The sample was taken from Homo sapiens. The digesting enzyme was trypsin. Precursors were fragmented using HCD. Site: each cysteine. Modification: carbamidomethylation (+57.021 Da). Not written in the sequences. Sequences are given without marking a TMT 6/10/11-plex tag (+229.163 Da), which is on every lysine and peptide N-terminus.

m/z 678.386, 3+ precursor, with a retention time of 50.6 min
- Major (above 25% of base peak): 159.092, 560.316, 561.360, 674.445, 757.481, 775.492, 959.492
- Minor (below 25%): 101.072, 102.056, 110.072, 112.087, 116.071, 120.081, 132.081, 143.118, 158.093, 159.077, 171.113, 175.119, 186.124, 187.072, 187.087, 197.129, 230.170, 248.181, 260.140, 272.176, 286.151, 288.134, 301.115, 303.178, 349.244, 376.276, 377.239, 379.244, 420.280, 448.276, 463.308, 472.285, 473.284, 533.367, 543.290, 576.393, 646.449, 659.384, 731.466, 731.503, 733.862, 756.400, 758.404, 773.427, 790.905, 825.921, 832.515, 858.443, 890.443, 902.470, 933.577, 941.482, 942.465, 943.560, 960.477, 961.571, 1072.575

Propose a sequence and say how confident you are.
FALITWIGENVSGLQR, 99%

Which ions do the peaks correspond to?
159.092	imm W
775.492	b5
561.360	b3
757.481	b5-H2O
674.445	b4
959.492	y9
560.316	y5
448.276	b2
175.119	y1
659.384	y6
473.284	y4
773.427	y7
230.170	whole tag
377.239	b1
1072.575	y10
943.560	b6-H2O
260.140	internal TW-CO
286.151	y2-NH3
961.571	b6
187.072	internal GE
288.134	internal TW
902.470	y8
933.577	a6
942.465	y9-NH3
102.056	imm E
533.367	a3
646.449	a4
301.115	internal GEN
101.072	imm Q
941.482	y9-H2O
171.113	internal IG
543.290	y5-NH3
120.081	imm F
756.400	y7-NH3
303.178	y2
143.118	internal IG-CO
159.077	internal GE-CO
349.244	a1
420.280	a2
112.087	imm R-NH3
158.093	y1-NH3

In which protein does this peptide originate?
Coactosin-like protein (COTL1, Q14019), residues 76 to 91.

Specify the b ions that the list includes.
b1, b2, b3, b4, b5 and b6.

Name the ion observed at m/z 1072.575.
m/z 1072.575 is due to y10, that is, the last 10 residues (IGENVSGLQR), charge 1+.

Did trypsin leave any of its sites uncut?
No site was missed.